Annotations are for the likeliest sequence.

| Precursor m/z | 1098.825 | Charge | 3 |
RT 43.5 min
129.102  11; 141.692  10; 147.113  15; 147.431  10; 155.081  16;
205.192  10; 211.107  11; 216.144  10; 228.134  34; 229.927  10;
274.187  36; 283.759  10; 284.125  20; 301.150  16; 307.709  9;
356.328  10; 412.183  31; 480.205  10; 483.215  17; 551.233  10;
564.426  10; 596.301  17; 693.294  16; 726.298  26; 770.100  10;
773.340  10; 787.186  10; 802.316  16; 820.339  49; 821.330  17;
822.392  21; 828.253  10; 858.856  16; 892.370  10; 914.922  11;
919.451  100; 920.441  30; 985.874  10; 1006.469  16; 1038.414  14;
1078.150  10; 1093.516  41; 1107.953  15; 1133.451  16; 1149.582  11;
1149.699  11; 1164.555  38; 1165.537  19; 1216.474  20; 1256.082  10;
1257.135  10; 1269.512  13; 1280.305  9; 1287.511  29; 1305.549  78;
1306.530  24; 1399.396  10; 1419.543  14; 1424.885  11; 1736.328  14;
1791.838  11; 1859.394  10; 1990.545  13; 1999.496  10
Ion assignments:
m/z 147.11: y1 +K
m/z 596.30: y5
m/z 822.39: y7 +PE
m/z 919.45: y8 +P
m/z 1006.47: y9 +S
m/z 1093.52: y10 +S
m/z 1164.56: y11 +A
m/z 551.23: b4
m/z 820.34: b7 +GPD
m/z 1133.45: b10 +PTD
m/z 1305.55: b12 +TA
m/z 858.86: b16^2+
m/z 129.10: y1-H2O
m/z 802.32: b7-H2O
m/z 284.13: int. PGE
m/z 412.18: int. PGEQ
m/z 483.22: int. PGEQA
Best hit: EFHHGPDPTDTAPGEQAQDVASSPPESSFQK picked at isotope +1 (prob. 0.85)
Mods: none | Chemical formula: C141H205N39O53 | Theoretical neutral mass: 3292.4545 Da | Explained intensity: 44% | Bonds covered: 12 of 30 | Protein: Endoplasmic reticulum resident protein 44 (ERP44, Q9BS26) | Position in protein: 359-389 | Protein's organism: Homo sapiens | Precursor neutral mass: 3293.453 Da (M+1 peak) | Order not shown by the fragments: E1-H4, G5-D7, P8-D10, T11-A12, P13-Q16, A17-V20, P25-E26, S27-Q30

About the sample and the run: Derived from Homo sapiens. Experimental condition: clinical group: histologically normal; time: adult; material: prostate; extract: basic reversed-phase peptide fractionation; method: basic reversed-phase fractionation, LTQ Orbitrap Elite; fraction: 18. The digest was prepared with trypsin. Fragmentation | HCD.